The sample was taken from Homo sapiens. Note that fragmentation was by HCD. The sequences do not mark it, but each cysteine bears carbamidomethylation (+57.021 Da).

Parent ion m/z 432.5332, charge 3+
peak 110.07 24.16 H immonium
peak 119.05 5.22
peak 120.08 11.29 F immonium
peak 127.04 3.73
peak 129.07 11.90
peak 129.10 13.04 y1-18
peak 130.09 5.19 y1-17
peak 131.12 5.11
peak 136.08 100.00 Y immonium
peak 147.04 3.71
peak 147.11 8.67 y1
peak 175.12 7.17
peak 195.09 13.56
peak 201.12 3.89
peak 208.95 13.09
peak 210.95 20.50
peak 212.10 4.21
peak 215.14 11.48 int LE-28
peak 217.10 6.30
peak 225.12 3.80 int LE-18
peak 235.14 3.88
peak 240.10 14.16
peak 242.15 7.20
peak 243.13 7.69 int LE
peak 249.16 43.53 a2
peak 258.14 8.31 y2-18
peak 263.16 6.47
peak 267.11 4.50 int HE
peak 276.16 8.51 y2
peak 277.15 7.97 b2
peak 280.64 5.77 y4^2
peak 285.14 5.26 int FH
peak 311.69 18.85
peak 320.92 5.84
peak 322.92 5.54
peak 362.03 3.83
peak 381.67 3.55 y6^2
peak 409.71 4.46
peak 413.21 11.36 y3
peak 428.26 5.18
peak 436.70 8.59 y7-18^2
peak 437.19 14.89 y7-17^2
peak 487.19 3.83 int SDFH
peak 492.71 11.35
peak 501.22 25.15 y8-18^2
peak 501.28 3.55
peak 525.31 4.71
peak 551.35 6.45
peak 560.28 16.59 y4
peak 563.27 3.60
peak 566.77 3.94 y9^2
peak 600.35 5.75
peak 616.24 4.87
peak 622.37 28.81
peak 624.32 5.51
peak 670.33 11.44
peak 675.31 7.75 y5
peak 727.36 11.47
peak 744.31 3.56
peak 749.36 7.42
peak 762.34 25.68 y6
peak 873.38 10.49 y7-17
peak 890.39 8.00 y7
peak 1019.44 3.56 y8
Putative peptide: YLEQSDFHEK
Posterior probability: 99%
Elemental formula: C58H82N14O20 | Monoisotopic mass: 1294.5830 Da | Matched intensity: 59% | Organism: Homo sapiens | Observed mass: 1294.578 Da